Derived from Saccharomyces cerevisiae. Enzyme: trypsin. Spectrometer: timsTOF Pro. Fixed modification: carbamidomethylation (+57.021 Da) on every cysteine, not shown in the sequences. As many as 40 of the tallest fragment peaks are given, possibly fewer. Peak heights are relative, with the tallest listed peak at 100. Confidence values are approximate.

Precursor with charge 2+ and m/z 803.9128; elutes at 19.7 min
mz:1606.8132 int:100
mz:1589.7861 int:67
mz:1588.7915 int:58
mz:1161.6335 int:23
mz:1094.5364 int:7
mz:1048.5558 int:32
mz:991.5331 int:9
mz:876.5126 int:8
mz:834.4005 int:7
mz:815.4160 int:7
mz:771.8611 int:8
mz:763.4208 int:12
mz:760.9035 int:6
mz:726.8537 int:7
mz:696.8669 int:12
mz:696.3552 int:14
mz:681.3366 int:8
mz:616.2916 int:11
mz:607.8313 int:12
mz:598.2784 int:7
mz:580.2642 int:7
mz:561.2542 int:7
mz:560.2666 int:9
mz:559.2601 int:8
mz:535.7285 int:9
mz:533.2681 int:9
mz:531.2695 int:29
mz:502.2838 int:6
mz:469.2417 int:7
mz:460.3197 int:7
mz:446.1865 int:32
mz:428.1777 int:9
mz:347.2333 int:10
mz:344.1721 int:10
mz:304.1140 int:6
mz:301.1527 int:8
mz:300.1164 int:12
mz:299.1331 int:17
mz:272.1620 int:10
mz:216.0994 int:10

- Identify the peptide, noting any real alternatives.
  SQTELGDLSDTLLSK
Chance of being right: 99%
Competing matches: nothing close

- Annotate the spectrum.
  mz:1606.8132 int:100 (prec)
mz:1589.7861 int:67 (unknown)
mz:1588.7915 int:58 (unknown)
mz:1161.6335 int:23 (y11)
mz:1094.5364 int:7 (unknown)
mz:1048.5558 int:32 (y10)
mz:991.5331 int:9 (y9)
mz:876.5126 int:8 (y8)
mz:834.4005 int:7 (unknown)
mz:815.4160 int:7 (unknown)
mz:771.8611 int:8 (unknown)
mz:763.4208 int:12 (y7)
mz:760.9035 int:6 (unknown)
mz:726.8537 int:7 (unknown)
mz:696.8669 int:12 (unknown)
mz:696.3552 int:14 (y13^2)
mz:681.3366 int:8 (unknown)
mz:616.2916 int:11 (b6)
mz:607.8313 int:12 (unknown)
mz:598.2784 int:7 (b6-18)
mz:580.2642 int:7 (unknown)
mz:561.2542 int:7 (unknown)
mz:560.2666 int:9 (unknown)
mz:559.2601 int:8 (unknown)
mz:535.7285 int:9 (unknown)
mz:533.2681 int:9 (unknown)
mz:531.2695 int:29 (unknown)
mz:502.2838 int:6 (unknown)
mz:469.2417 int:7 (unknown)
mz:460.3197 int:7 (y4)
mz:446.1865 int:32 (b4)
mz:428.1777 int:9 (b4-18)
mz:347.2333 int:10 (y3)
mz:344.1721 int:10 (unknown)
mz:304.1140 int:6 (internal SDT)
mz:301.1527 int:8 (unknown)
mz:300.1164 int:12 (b3-17)
mz:299.1331 int:17 (b3-18)
mz:272.1620 int:10 (unknown)
mz:216.0994 int:10 (b2)

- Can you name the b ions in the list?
  b2, b4 and b6.